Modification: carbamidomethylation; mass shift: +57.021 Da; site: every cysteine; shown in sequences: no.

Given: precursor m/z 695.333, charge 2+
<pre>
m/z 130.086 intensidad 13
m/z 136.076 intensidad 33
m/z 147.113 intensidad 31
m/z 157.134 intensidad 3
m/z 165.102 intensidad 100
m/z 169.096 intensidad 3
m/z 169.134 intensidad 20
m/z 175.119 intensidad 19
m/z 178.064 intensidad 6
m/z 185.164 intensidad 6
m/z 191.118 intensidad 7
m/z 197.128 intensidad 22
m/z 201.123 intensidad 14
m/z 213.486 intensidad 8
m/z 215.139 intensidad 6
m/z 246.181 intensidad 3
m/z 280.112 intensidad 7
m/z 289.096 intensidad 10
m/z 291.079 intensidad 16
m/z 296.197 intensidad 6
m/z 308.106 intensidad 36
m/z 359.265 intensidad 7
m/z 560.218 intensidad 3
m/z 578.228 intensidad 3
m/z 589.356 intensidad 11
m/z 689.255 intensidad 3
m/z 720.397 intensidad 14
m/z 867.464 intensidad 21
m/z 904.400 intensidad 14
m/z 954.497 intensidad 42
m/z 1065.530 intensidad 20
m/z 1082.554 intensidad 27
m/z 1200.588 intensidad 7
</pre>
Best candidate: FCQSFMTELVK [99%]
Theoretical neutral mass: 1388.6468 Da; Explained intensity: 44%; Backbone bonds with an ion: 8 of 10; Measured neutral mass: 1388.651 Da
Peak identities: y1-NH3 130.086, y1 147.113, y2 246.181, a2 280.112, internal CQ 289.096, b2 308.106, y3 359.265, y5 589.356, y6 720.397, y7 867.464, y8 954.497, y9-NH3 1065.530, y9 1082.554

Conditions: The proteins were cleaved with trypsin. The instrument was Q Exactive.